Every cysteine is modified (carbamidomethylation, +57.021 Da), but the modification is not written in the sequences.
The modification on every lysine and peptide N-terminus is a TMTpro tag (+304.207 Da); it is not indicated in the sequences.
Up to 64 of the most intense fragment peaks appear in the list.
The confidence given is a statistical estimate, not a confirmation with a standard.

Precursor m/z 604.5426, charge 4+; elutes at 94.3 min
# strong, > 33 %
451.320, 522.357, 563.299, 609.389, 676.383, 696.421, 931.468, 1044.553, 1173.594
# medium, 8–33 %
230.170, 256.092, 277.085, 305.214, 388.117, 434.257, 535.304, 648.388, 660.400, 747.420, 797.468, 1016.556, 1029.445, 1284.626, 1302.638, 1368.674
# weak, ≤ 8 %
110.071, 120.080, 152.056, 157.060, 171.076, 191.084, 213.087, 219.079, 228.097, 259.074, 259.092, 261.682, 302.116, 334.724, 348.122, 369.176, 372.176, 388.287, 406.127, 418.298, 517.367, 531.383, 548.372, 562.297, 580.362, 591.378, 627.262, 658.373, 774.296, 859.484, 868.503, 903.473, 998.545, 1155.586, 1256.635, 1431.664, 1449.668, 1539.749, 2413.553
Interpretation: EELAS[Phospho]DLEEM[Oxidation]ATSSAK
Estimated confidence: near certain
Calculated monoisotopic mass: 2414.1421 Da; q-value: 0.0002; Protein: Nucleolar protein 56 (Nop56, Q9D6Z1); Organism: Mus musculus
Fragment assignments:
191.084 int M[Oxidation]A-CO
219.079 int M[Oxidation]A
259.074 int EM[Oxidation]-H2O
259.092 int EE
261.682 y2^2
277.085 int EM[Oxidation]
305.214 cleaved tag
348.122 int EM[Oxidation]A
372.176 int LEE
388.117 int EEM[Oxidation]-H2O
406.127 int EEM[Oxidation]
434.257 b1
451.320 y1
522.357 y2
535.304 a2
563.299 b2
591.378 y3-H2O
609.389 y3
648.388 a3
658.373 b3-H2O
676.383 b3
696.421 y4
747.420 b4
797.468 y5
868.503 y6
931.468 b6-H3PO4
1029.445 b6
1044.553 b7-H3PO4
1173.594 b8-H3PO4
1302.638 b9-H3PO4
1449.668 b10-H3PO4

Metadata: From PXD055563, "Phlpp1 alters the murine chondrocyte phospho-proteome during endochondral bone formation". Sample source (organism): Mus musculus. Experimental condition: material: chondrocytes; extract: phosphopeptide enriched (Fe-NTA); fraction: 11. enzyme=trypsin. The measurements were made on Orbitrap Fusion Lumos.